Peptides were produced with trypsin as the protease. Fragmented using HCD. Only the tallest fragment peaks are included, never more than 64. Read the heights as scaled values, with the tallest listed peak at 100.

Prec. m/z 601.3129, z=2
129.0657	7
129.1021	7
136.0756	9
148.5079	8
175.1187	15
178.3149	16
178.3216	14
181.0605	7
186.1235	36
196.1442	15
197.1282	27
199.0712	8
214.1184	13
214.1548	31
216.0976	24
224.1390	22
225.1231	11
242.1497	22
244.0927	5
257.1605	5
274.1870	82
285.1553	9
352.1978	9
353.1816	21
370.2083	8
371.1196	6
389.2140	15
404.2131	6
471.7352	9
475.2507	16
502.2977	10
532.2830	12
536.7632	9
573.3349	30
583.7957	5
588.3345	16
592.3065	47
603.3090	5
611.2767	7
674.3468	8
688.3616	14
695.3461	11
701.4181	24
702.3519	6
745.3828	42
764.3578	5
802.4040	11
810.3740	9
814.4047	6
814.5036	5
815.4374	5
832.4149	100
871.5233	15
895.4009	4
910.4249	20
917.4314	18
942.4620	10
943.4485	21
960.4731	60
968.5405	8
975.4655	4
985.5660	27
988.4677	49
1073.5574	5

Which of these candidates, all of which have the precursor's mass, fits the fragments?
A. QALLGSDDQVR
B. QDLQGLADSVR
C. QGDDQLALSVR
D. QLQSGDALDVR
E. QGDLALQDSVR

D fits best. Matched b and y ions: 3 for A, 4 for B, 3 for C, 12 for D and 3 for E.

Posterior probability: 0.99
Fragment annotation: y8 832.4149, y2 274.1870, y9 960.4731, prec-H2O^2 592.3065, y7 745.3828, a2 214.1548, y5 573.3349, b2 242.1497, b2-H2O 224.1390, b3-NH3 353.1816, y9-NH3 943.4485, b9-H2O 910.4249, y3 389.2140, y1 175.1187, y6 688.3616, b2-NH3 225.1231, y9-H2O 942.4620, y4 502.2977, b3-H2O 352.1978, y9-H2O^2 471.7352, b3 370.2083, b6-H2O 611.2767, y8-H2O 814.4047, int(GDA) 244.0927, y10 1073.5574, y2-NH3 257.1605
Apparently also in the isolation window: SQNGLLLAQEK/2 at m/z 600.83, with b2 216.0976, y3 404.2131, y4 475.2507, y5 588.3345, y6 701.4181, y7 814.5036, y8 871.5233, y9 985.5660